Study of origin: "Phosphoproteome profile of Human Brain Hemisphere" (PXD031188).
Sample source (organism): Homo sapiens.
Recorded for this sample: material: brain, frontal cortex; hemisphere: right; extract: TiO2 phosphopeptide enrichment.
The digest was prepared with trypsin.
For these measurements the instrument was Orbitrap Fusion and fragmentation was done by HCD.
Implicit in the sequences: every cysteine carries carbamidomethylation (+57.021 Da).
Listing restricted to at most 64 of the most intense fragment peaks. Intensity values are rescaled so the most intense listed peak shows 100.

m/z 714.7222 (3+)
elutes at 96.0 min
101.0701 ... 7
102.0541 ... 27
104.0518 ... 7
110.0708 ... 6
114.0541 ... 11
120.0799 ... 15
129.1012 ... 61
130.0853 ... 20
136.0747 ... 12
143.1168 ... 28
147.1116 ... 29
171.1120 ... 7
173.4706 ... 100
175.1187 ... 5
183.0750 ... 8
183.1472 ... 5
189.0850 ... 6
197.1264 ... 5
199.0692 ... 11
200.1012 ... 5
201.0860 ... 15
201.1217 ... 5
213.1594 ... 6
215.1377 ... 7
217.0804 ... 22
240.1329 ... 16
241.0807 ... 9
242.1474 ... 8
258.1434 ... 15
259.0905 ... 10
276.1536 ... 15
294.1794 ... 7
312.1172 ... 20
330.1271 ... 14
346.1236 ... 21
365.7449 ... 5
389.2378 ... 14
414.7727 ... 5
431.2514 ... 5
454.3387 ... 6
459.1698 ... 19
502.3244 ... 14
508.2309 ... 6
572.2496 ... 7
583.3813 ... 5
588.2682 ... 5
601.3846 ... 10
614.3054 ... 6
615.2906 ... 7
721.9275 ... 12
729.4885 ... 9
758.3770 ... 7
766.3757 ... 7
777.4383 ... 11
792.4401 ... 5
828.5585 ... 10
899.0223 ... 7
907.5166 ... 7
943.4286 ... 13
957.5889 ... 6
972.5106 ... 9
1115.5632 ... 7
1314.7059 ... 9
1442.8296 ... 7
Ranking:
  [Acetyl]-ASEELQKDLEEVKVLLEK	99%
Modified residues: acetylation on the N-terminus; Elemental formula: C94H160N22O34; Theoretical neutral mass: 2141.1467 Da; Intensity explained: 51%; Bond coverage: 15 of 17; Order taken from the database: K7-D8, L9-E10
Peak annotations: {"101.0701": "imm Q", "102.0541": "imm E", "114.0541": "b1", "129.1012": "y1-H2O", "130.0853": "y1-NH3", "147.1116": "y1", "183.0750": "b2-H2O", "201.0860": "b2", "258.1434": "y2-H2O", "276.1536": "y2", "312.1172": "b3-H2O", "330.1271": "b3", "346.1236": "int. SEE", "389.2378": "y3", "414.7727": "y7++", "454.3387": "int. KVLL", "459.1698": "b4", "502.3244": "y4", "572.2496": "b5", "583.3813": "y5-H2O", "601.3846": "y5", "721.9275": "y12++", "729.4885": "y6", "777.4383": "y13-NH3++", "828.5585": "y7", "943.4286": "b8", "957.5889": "y8", "1442.8296": "y12"}